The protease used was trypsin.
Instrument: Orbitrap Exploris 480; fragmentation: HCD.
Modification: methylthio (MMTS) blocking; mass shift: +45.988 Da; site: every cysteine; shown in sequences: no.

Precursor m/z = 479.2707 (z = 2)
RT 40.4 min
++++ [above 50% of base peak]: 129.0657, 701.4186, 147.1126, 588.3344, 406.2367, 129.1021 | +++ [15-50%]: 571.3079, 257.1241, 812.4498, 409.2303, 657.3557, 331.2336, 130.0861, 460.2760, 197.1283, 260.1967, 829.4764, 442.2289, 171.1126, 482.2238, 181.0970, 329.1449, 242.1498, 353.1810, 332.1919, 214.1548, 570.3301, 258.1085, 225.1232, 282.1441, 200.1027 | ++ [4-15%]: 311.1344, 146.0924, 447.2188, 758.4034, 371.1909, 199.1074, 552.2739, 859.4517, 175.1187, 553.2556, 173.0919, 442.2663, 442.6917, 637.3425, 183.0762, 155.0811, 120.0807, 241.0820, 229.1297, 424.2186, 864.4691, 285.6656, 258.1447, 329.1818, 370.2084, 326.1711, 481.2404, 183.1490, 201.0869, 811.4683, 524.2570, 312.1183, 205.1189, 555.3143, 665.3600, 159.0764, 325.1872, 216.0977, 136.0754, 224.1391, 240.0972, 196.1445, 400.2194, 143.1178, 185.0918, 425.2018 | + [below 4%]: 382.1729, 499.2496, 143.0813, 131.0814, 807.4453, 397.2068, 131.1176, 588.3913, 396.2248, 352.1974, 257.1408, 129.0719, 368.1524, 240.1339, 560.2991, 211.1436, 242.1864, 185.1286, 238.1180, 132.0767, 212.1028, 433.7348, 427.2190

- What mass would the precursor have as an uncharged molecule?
  Computed: 956.527 Da. Method: (m/z − 1.00728) × 2.

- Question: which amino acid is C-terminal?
  Lysine, K.

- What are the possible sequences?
  GAQIQEALK
Confidence: 99%

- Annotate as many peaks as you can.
  129.0657 -> b2; 701.4186 -> y6; 147.1126 -> y1; 588.3344 -> y5; 406.2367 -> y7-H2O++; 129.1021 -> y1-H2O; 571.3079 -> y5-NH3; 257.1241 -> b3; 812.4498 -> y7-NH3; 331.2336 -> y3; 130.0861 -> y1-NH3; 460.2760 -> y4; 260.1967 -> y2; 829.4764 -> y7; 442.2289 -> IQEA internal; 329.1449 -> QEA internal; 242.1498 -> QI internal; 353.1810 -> b4-NH3; 214.1548 -> QI-CO internal; 258.1085 -> QE internal; 200.1027 -> AQ internal; 311.1344 -> QEA-H2O internal; 371.1909 -> IQE internal; 173.0919 -> EA-CO internal; 442.2663 -> y4-H2O; 183.0762 -> EA-H2O internal; 229.1297 -> a3; 285.6656 -> y5-H2O++; 370.2084 -> b4; 481.2404 -> b5-NH3; 201.0869 -> EA internal; 811.4683 -> y7-H2O; 240.0972 -> b3-NH3; 499.2496 -> QIQE internal; 352.1974 -> b4-H2O; 242.1864 -> y2-H2O; 185.1286 -> AL internal

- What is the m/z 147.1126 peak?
  It is y1 at m/z 147.1126: the last residue (K), charge 1+.

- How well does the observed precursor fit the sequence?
  The calculated m/z comes out at 479.2718, for an error of -2.3 ppm.

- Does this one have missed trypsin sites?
  Missed sites: 0.

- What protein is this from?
  Uncharacterized protein (Mp_3g19100, A0AAF6B2E8), residues 499 to 507 (other genes whose proteins hold it: 1).